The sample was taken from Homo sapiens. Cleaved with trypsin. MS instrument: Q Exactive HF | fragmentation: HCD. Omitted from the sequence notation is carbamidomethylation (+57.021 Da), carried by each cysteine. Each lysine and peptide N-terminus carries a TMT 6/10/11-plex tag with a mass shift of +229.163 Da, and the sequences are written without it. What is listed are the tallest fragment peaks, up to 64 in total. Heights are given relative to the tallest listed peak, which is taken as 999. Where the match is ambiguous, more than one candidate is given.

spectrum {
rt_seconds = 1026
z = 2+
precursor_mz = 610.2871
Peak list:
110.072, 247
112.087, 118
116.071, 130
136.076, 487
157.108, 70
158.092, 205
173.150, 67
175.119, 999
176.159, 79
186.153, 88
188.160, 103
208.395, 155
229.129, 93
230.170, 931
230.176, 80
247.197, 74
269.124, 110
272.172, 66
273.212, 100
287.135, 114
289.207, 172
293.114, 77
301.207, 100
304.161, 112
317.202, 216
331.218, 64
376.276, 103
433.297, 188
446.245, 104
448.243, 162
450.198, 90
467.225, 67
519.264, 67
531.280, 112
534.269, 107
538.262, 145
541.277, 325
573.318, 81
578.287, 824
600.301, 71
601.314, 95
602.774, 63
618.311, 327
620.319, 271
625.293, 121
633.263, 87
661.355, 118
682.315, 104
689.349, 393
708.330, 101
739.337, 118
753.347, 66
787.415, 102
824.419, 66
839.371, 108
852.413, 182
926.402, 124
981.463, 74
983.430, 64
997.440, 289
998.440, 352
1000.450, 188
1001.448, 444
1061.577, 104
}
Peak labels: 112.087 [imm(R-NH3)], 136.076 [imm(Y)], 157.108 [y_1-H2O], 158.092 [y_1-NH3], 175.119 [y_1], 230.170 [intact tag], 287.135 [y_2-NH3], 289.207 [a_1], 304.161 [y_2], 317.202 [b_1], 448.243 [b_2], 450.198 [y_3-NH3], 467.225 [y_3], 531.280 [b_3-CH4SO], 538.262 [y_4], 578.287 [precursor-CH4SO^2], 618.311 [b_4-CH4SO], 625.293 [y_5], 682.315 [b_4], 689.349 [b_5-CH4SO], 708.330 [y_6-CH4SO], 753.347 [b_5], 839.371 [y_7-CH4SO], 852.413 [b_6-CH4SO]
Peptide candidates: {"SMM[Oxidation]SAYER": "95%"}
Modified residues: oxidation on M3 | Elemental formula: C47[13C]4H83N12[15N]O17S2 | Calculated monoisotopic mass: 1218.5576 Da | Share of listed intensity explained: 54% | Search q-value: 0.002 | Source protein: Protein SON (SON, P18583) | Protein's organism: Homo sapiens | Order not shown by the fragments: none